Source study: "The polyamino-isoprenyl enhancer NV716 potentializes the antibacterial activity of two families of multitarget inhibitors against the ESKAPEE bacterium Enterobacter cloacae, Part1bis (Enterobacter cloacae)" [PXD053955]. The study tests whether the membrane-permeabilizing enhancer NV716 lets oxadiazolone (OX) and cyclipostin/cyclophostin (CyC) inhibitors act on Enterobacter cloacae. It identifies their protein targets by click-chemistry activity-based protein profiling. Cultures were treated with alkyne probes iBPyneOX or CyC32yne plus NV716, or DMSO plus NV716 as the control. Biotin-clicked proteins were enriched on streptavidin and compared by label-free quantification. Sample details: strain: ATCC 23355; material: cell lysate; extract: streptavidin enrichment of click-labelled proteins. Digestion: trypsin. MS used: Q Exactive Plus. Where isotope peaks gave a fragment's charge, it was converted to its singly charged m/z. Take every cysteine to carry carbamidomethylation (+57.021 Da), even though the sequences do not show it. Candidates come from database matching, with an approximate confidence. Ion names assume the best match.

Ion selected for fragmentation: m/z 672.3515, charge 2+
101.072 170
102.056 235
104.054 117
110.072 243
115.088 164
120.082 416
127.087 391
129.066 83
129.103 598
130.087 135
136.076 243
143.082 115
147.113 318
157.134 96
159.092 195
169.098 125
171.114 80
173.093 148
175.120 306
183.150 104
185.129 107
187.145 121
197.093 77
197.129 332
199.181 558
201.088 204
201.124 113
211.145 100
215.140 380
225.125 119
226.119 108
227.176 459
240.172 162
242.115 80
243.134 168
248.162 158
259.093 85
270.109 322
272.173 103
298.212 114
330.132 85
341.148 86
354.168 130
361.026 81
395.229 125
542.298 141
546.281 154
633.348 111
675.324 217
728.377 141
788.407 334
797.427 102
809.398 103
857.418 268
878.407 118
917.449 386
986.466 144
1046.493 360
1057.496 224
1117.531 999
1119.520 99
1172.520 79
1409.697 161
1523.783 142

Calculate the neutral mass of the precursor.
1342.688 Da, where the mass equals 2 times (m/z − 1.00728).

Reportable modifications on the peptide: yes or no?
No modification to report.

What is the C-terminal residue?
Arginine, i.e. R.

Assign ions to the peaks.
102.056 immonium E, 159.092 immonium W, 175.120 y1, 199.181 a2, 227.176 b2, 298.212 b3, 330.132 int(AEE), 546.281 y4, 675.324 y5, 788.407 y6, 917.449 y7, 1046.493 y8, 1117.531 y9

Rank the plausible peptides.
  ILAEEIENAWR - almost certain, 99%

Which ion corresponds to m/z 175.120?
m/z 175.120, ion y1, the last residue (R), charge 1+.